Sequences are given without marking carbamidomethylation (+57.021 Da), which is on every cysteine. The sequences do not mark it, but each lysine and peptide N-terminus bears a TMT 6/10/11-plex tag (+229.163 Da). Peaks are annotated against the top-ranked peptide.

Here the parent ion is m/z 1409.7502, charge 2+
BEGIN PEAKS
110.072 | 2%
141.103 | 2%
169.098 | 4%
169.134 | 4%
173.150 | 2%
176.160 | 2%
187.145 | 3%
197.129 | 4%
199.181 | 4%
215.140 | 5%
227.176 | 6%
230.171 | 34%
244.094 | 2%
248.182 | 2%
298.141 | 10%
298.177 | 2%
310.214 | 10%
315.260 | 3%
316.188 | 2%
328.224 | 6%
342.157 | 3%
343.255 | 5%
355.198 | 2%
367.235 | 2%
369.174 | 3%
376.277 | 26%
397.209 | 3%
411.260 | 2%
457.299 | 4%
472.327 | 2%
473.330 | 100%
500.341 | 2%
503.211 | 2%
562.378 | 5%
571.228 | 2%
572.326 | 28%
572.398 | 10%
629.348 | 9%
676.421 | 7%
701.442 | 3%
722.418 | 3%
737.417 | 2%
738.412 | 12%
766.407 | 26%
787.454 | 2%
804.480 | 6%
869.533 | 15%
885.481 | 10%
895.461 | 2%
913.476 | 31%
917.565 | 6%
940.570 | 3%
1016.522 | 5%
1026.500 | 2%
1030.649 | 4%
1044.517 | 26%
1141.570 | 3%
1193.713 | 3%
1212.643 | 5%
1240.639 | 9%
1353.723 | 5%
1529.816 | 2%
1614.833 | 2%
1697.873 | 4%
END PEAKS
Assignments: 376.277 -> y1+ +K; 473.330 -> y2+ +P; 572.398 -> y3+ +V; 701.442 -> y4+ +E; 869.533 -> y6+ +PA; 940.570 -> y7+ +A; 343.255 -> b1+ +L; 457.299 -> b2+ +N; 572.326 -> b3+ +D; 629.348 -> b4+ +G; 766.407 -> b5+ +H; 913.476 -> b6+ +F; 1044.517 -> b7+ +M; 1141.570 -> b8+ +P; 1240.639 -> b9+ +V; 1353.723 -> b10+ +L; 1614.833 -> b13+ +GFG; 895.461 -> b6-H2O+; 1026.500 -> b7-H2O+; 1697.873 -> b14-H2O+; 315.260 -> a1+; 738.412 -> a5+; 885.481 -> a6+; 1016.522 -> a7+; 1212.643 -> a9+; 141.103 -> internal AP-CO; 169.098 -> internal AP; 169.134 -> internal PV-CO; 197.129 -> internal PV; 298.141 -> internal PAE; 310.214 -> internal PVL; 342.157 -> internal GHF; 367.235 -> internal PVLG; 397.209 -> internal PAEV; 110.072 -> H immonium; 230.171 -> cleaved tag
Hits:
- LNDGHFMPVLGFGTYAPAEVPK [99%]
Modifications: only the fixed ones
Chemical formula: C126[13C]8H202N28[15N]2O34S
Mass error: -2.5 ppm
Share of listed intensity explained: 83%
Bond coverage: 17 of 21
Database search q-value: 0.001
Observed mass: 2817.486 Da
Order taken from the database: G11-G13, T14-Y15, P17-A18

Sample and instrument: The biological source of the sample is Homo sapiens. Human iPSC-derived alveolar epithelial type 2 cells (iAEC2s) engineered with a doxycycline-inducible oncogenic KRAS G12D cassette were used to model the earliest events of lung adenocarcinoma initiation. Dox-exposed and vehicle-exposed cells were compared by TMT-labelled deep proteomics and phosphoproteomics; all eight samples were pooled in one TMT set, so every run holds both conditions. Sample conditions: strain: iPSC line with NKX2-1 GFP and SFTPC tdTomato reporters; material: iPSC-derived alveolar epithelial type 2 cells; genotype: doxycycline-inducible KRAS G12D in AAVS1; extract: whole proteome; tmt mix: doxycycline vs vehicle. Digest: trypsin. The measurements were made on Q Exactive HF-X. These are deconvoluted peaks, so an ion of higher charge, the precursor included, can appear at its 1+ m/z.